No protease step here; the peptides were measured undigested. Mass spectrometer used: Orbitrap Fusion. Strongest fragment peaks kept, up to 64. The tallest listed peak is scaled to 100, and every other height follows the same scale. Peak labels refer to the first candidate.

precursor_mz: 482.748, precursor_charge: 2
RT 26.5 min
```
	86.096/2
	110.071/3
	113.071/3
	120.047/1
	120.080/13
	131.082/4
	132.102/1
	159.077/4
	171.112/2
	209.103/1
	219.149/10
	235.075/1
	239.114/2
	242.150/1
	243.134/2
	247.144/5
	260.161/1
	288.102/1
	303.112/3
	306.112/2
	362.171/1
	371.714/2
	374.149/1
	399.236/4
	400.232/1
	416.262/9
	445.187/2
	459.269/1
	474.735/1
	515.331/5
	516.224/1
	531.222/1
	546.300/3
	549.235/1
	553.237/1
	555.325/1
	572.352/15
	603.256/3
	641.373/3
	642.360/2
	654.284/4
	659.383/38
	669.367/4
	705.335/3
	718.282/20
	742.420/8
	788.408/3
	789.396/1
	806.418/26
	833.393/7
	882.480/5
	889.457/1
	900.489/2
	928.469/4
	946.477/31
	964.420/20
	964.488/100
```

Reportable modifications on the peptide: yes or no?
The answer is yes: oxidation on M3.

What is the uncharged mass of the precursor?
That works out to 963.481 Da: (m/z − 1.00728) × 2.

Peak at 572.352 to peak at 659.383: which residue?
The residue mass of serine (S) is 87.032, which matches the gap of 87.031.

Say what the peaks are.
ion	m/z
y1+	132.102
y2+	260.161
y3+	416.262
y4+	515.331
y5+	572.352
y6+	659.383
y7+	806.418
b2+	159.077
b3+	306.112
b6+	549.235
b7+	705.335
b8+	833.393
y2-H2O+	242.150
y2-NH3+	243.134
y3-NH3+	399.236
y5-NH3+	555.325
y6-H2O+	641.373
y6-NH3+	642.360
y7-CH4SO+	742.420
y7-H2O+	788.408
y7-NH3+	789.396
y8-H2O+	889.457
b3-H2O+	288.102
b6-H2O+	531.222
a2+	131.082
precursor+	964.488
int. SGVR	400.232
imm(L/I)	86.096

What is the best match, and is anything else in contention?
GTM(+15.99)SGVRQL - high, 99%
Looks chimeric with: FVDSAAAHM(+15.99) [z=2] - b2+ 247.144, y2+ 303.112, b3+ 362.171, y3+ 374.149, y4+ 445.187, y5+ 516.224, y6+ 603.256, y7+ 718.282